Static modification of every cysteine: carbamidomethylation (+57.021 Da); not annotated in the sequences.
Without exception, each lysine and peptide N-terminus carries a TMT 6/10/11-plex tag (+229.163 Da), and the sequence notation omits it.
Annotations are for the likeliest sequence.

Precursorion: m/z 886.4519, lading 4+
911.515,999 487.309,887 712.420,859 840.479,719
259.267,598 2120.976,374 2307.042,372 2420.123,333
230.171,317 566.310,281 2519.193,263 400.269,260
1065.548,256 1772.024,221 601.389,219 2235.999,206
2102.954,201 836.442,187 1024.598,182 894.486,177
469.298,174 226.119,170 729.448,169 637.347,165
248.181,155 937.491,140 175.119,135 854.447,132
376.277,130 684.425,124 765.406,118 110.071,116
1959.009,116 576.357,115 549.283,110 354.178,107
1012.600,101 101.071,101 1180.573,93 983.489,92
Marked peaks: 101.071 is immonium Q; 175.119 is y1; 226.119 is PQ internal; 230.171 is whole tag; 354.178 is PQQ internal; 469.298 is b3-H2O; 487.309 is b3; 549.283 is y4-NH3; 566.310 is y4; 637.347 is y5; 684.425 is a5; 712.420 is b5; 765.406 is y6; 836.442 is y7; 840.479 is b6; 894.486 is b7-NH3; 911.515 is b7; 937.491 is y8; 1024.598 is b8; 1065.548 is y9; 1180.573 is y10; 1959.009 is b17; 2235.999 is y19; 2307.042 is y20; 2420.123 is y21; 2519.193 is y22
Putative peptide: AVSPQQAIVIADQNNASIQYDQTAQAPFFR and a sodium ion in place of a proton (+21.982 Da), position not fixed by the fragments [highly likely]
Neutral mass: 3541.778 Da

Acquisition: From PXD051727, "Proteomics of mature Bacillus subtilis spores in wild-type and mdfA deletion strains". Sample: Bacillus subtilis PY79. Sample conditions: strain: PY79; material: mature spores; extract: high pH reversed-phase peptide fraction; fraction: 5. The protein sample was treated with trypsin for digestion. Mass spectrometer: Orbitrap Fusion.